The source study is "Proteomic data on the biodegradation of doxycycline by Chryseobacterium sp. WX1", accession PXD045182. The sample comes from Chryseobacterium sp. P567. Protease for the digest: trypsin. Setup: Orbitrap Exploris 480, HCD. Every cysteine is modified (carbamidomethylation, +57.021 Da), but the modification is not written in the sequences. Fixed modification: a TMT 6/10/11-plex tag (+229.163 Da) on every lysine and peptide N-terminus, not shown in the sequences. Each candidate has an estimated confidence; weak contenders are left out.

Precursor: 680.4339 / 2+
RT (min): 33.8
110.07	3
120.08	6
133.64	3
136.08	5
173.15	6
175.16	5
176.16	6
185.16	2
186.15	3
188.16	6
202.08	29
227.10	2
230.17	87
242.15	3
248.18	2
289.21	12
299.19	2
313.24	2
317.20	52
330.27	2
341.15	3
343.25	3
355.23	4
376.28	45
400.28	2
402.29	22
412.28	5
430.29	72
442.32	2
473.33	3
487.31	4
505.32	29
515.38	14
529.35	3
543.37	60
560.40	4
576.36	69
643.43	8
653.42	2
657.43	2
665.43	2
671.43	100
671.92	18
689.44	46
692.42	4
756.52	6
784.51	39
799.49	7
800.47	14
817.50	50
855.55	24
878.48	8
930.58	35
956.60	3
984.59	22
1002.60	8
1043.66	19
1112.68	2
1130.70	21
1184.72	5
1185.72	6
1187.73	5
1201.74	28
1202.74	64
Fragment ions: 376.28 = y1+; 505.32 = y2+; 576.36 = y3+; 689.44 = y4+; 817.50 = y5+; 930.58 = y6+; 1043.66 = y7+; 317.20 = b1+; 430.29 = b2+; 543.37 = b3+; 671.43 = b4+; 784.51 = b5+; 855.55 = b6+; 984.59 = b7+; 487.31 = y2-H2O+; 799.49 = y5-H2O+; 800.47 = y5-NH3+; 412.28 = b2-H2O+; 653.42 = b4-H2O+; 289.21 = a1+; 402.29 = a2+; 515.38 = a3+; 643.43 = a4+; 756.52 = a5+; 956.60 = a7+; 671.92 = p-NH3++; 242.15 = IQ internal; 355.23 = LIQ internal; 230.17 = cleaved tag
Possible sequences:
1. SLIQIAEK 60%
2. SLLQIAEK 40%
Mass alone cannot separate the I and L versions.